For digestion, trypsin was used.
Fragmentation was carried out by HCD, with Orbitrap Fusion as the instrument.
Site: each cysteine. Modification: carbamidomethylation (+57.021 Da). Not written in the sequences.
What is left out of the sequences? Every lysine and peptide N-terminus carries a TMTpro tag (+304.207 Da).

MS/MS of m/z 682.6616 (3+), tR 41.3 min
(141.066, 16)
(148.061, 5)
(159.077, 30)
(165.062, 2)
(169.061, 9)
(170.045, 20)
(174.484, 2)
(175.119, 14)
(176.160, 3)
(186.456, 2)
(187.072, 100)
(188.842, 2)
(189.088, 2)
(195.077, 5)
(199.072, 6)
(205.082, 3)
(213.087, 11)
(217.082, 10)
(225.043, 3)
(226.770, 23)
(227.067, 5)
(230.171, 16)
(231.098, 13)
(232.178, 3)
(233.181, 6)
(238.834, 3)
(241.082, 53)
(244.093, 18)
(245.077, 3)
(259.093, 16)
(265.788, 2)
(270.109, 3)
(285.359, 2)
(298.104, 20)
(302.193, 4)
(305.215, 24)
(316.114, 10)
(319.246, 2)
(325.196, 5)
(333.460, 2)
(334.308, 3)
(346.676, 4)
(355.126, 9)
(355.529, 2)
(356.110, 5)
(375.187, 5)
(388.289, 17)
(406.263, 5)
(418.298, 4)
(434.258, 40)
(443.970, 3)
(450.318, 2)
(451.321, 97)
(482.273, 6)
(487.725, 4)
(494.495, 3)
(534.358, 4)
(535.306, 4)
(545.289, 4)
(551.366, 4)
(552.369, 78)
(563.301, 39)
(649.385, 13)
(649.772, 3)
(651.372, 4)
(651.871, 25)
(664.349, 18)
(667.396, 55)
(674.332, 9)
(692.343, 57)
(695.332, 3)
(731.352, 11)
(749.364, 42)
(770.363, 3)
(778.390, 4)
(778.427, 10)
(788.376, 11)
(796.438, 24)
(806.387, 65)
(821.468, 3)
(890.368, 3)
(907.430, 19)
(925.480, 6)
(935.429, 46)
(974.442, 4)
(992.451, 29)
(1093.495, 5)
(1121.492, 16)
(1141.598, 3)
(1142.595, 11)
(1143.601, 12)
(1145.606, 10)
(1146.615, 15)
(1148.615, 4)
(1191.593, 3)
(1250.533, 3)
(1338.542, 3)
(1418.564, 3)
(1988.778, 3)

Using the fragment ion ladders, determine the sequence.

The precursor ion at m/z 682.6616 carries charge 3+, so its neutral mass is 2044.963 Da.

Starting from water plus a proton (19.018), the y series reads from the C-terminus:
y1 451.321: +432.303 = K(+304.21)
y2 552.369: +101.048 = T
y3 667.396: +115.027 = D
y4 796.438: +129.042 = E
y5 925.480: +129.042 = E
Going from the last y ion to the whole peptide (MH+): 1120.49 = a stretch that the mass alone does not identify

Here is the b series, read from the N-terminus and starting from a proton (1.007):
b1 434.258: +433.251 = E with the terminal +304.21
b2 563.301: +129.043 = E
b3 692.343: +129.042 = E
b4 749.364: +57.021 = G
b5 806.387: +57.023 = G
b6 935.429: +129.042 = E
b7 992.451: +57.022 = G
b8 1121.492: +129.041 = E
b9 1250.533: +129.041 = E

The peptide assignment is EEEGGEGEEEDTK, for which the calculated mass is 2044.957 Da.

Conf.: 99%
Fragment ions:
- int. EG, 187.072
- y1, 451.321
- y2, 552.369
- b5, 806.387
- b3, 692.343
- y3, 667.396
- int. EE-H2O, 241.082
- b6, 935.429
- b4, 749.364
- b1, 434.258
- b2, 563.301
- int. EG-CO, 159.077
- b7, 992.451
- cleaved tag, 305.215
- y4, 796.438
- int. EEG-H2O, 298.104
- a6, 907.430
- int. EGG, 244.093
- a3, 664.349
- b8, 1121.492
- int. EE, 259.093
- y3-H2O, 649.385
- int. EE-CO, 231.098
- b5-H2O, 788.376
- b4-H2O, 731.352
- int. EEG, 316.114
- y4-H2O, 778.427
- int. DT, 217.082
- int. EG-H2O, 169.061
- b3-H2O, 674.332
- y5, 925.480
- int. DT-H2O, 199.072
- int. ED-H2O, 227.067
- a8, 1093.495
- a1, 406.263
- y3-H2O^2+, 325.196
- b7-H2O, 974.442
- b2-H2O, 545.289
- a2, 535.306
- y2-H2O, 534.358
- a5, 778.390
- b9, 1250.533
- int. ED, 245.077
- int. DT-CO, 189.088